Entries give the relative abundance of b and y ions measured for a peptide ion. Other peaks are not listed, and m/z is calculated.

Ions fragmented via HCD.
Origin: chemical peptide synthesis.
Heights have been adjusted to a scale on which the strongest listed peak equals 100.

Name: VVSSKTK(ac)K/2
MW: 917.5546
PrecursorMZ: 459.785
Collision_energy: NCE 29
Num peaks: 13
147.113 19 y_1
199.144 24 b_2
286.176 2 b_3
317.218 8 y_2
360.716 29 y_6++
410.250 24 y_7++
418.266 8 y_3
546.361 5 y_4
602.351 1 b_6
633.393 10 y_5
720.425 100 y_6
772.456 3 b_7
819.493 11 y_7

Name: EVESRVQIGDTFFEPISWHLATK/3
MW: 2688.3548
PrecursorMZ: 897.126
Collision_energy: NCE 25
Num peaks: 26
229.118 6 b_2
319.198 6 y_3
526.798 81 y_9++
569.341 12 y_5
591.319 6 y_10++
607.804 19 b_11++
664.854 12 y_11++
681.338 12 b_12++
738.388 6 y_12++
754.873 12 b_13++
755.420 6 y_6
788.912 6 y_13++
819.394 25 b_14++
828.421 12 b_7
842.452 19 y_7
941.505 19 b_8
1052.589 100 y_9
1113.553 12 b_10
1181.631 25 y_10
1186.089 12 b_20++
1214.601 31 b_11
1221.608 6 b_21++
1328.700 19 y_11
1361.670 19 b_12
1508.738 6 b_13
1637.781 12 b_14

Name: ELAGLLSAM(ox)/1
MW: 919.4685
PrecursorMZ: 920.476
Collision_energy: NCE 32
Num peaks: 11
166.053 100 y_1
237.090 74 y_2
243.134 33 b_2
314.171 13 b_3
324.122 78 y_3
371.193 84 b_4
437.206 67 y_4
484.277 92 b_5
597.361 19 b_6
678.349 12 y_7
755.430 9 b_8

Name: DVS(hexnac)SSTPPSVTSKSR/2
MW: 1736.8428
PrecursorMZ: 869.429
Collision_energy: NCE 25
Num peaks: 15
215.103 7 b_2
262.151 2 y_2
479.769 20 y_9++
505.214 2 b_3
530.293 3 y_10++
578.326 6 y_5
617.325 6 y_12++
677.394 2 y_6
762.381 8 y_13++
811.915 5 y_14++
861.479 8 y_8
958.532 100 y_9
1059.579 12 y_10
1146.611 9 y_11
1233.643 6 y_12

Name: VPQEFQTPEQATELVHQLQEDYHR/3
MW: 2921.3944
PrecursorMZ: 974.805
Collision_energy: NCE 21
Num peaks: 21
175.119 16 y_1
197.128 13 b_2
325.187 15 b_3
454.230 33 b_4
475.241 22 y_3
601.298 20 b_5
613.289 17 y_9++
729.357 23 b_6
830.404 25 b_7
917.952 15 b_16++
960.453 46 y_7
981.981 10 b_17++
1047.006 100 y_17++
1088.512 16 y_8
1097.530 48 y_18++
1161.559 32 y_19++
1225.571 20 y_9
1235.093 41 y_20++
1299.615 25 y_21++
1363.644 22 y_22++
1374.649 15 b_23++

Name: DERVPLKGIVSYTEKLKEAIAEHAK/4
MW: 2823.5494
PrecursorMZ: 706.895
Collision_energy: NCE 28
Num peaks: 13
147.113 50 y_1
245.077 75 b_2
448.253 25 b_8++
500.246 50 b_4
504.795 50 b_9++
555.289 25 y_5
696.056 25 b_18+++
710.383 75 b_6
739.410 25 y_7
859.460 100 y_15++
868.452 25 y_8
908.994 75 y_16++
994.047 100 y_18++

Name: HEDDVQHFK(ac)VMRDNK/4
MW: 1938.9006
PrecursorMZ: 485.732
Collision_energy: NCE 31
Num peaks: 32
147.113 17 y_1
261.156 61 y_2
267.109 32 b_2
376.183 2 y_3
382.136 14 b_3
406.213 18 y_9+++
431.178 31 b_7++
466.753 14 y_7++
481.922 7 y_11+++
497.163 100 b_4
504.712 10 b_8++
520.265 5 y_12+++
522.249 5 b_12+++
532.284 9 y_4
540.287 42 y_8++
558.607 5 y_13+++
560.591 95 b_13+++
589.765 18 b_9++
596.231 48 b_5
598.606 25 b_14+++
608.816 78 y_9++
639.299 7 b_10++
663.324 15 y_5
672.846 9 y_10++
722.380 4 y_11++
724.290 56 b_6
762.393 21 y_6
779.893 2 y_12++
837.407 5 y_13++
861.349 3 b_7
932.498 16 y_7
1079.567 14 y_8

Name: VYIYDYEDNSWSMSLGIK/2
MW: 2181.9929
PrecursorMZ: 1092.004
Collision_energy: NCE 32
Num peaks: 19
147.113 9 y_1
260.197 3 y_2
263.139 100 b_2
317.218 22 y_3
376.223 20 b_3
430.302 8 y_4
517.334 20 y_5
648.375 15 y_6
654.313 4 b_5
735.407 28 y_7
921.486 12 y_8
1008.518 11 y_9
1122.561 13 y_10
1237.588 18 y_11
1366.631 17 y_12
1529.694 14 y_13
1644.721 16 y_14
1807.784 15 y_15
1920.868 2 y_16

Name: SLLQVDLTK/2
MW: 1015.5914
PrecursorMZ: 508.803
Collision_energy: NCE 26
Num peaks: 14
147.113 7 y_1
201.123 94 b_2
248.160 7 y_2
314.207 19 b_3
352.203 2 y_6++
361.245 7 y_3
408.745 66 y_7++
442.266 5 b_4
465.287 5 y_8++
476.271 17 y_4
541.334 2 b_5
575.340 51 y_5
703.398 67 y_6
816.483 100 y_7

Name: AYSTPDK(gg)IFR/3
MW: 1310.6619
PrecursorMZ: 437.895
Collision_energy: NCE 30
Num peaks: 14
175.119 8 y_1
235.108 11 b_2
322.140 2 b_3
322.187 17 y_2
339.208 2 y_4++
435.271 14 y_3
445.248 100 y_6++
495.772 8 y_7++
539.288 1 y_8++
677.409 11 y_4
792.436 14 y_5
889.489 46 y_6
990.537 2 y_7
1077.569 1 y_8

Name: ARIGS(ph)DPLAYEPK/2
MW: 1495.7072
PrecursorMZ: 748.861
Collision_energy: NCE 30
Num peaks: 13
147.113 6 y_1
228.146 4 b_2
244.166 100 y_2
373.208 5 y_3
536.271 6 y_4
607.309 5 y_5
680.276 16 b_6
817.445 32 y_7
890.413 5 b_8
932.472 3 y_8
961.450 8 b_9
1124.514 7 b_10
1253.556 22 b_11